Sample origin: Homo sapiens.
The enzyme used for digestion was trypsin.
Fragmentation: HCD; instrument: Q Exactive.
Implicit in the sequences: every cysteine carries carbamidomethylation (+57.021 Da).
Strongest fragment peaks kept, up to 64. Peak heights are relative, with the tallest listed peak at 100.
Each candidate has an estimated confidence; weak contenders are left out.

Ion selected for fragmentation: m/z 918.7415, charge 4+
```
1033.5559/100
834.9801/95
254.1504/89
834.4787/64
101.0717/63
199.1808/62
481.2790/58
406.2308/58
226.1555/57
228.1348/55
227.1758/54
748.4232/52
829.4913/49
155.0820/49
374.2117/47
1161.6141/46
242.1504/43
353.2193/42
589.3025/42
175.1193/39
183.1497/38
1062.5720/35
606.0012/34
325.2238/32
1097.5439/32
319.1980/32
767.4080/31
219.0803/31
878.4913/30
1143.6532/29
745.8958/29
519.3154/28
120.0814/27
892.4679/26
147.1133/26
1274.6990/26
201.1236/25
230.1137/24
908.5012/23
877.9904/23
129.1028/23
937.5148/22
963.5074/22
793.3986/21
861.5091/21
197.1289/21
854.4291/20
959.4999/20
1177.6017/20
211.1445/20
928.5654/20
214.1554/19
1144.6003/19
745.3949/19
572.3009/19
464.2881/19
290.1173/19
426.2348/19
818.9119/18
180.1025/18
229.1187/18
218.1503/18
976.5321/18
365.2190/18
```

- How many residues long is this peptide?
  Residues: 37.

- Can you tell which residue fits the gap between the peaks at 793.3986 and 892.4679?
  A difference of 99.0693 is observed; it matches valine (V), residue mass 99.0684.

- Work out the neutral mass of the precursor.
  3670.937 Da, the result of (m/z minus 1.00728) times 4.

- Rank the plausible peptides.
  IGGQGSGHVVAVDLQAM[Oxidation]APLPGVVQIQGDITQLSTAK
Conf.: 99%
Could also be: none found

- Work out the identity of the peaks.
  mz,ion
101.07,Q immonium
129.10,y1-H2O
147.11,y1
201.12,y2-NH3
218.15,y2
228.13,b3
254.15,int PGV
290.12,int AM[Oxidation]A
319.20,y3
353.22,int PGVV
365.22,int PLPG
406.23,y4
464.29,int PLPGV
481.28,int PGVVQ
519.32,y5
572.30,y11-H2O^2
589.30,b13^2
745.39,b16^2
745.90,b16^2 isotope
748.42,y7
793.40,b9
818.91,b17^2
854.43,b18^2
861.51,y8
877.99,y17^2
878.49,y17^2 isotope
892.47,b10
959.50,b20^2
963.51,b11
976.53,y9
1033.56,y10
1062.57,b12
1161.61,y11
1177.60,b13
1274.70,y12

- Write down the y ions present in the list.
  y1, y2, y3, y4, y5, y7, y8, y9, y10, y11, y12 and y17.

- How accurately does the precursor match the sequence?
  The mass error is +0.4 ppm, as the calculated m/z is 918.7411.

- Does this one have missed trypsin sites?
  No.

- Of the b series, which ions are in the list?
  b3, b9, b10, b11, b12, b13, b16, b17, b18 and b20.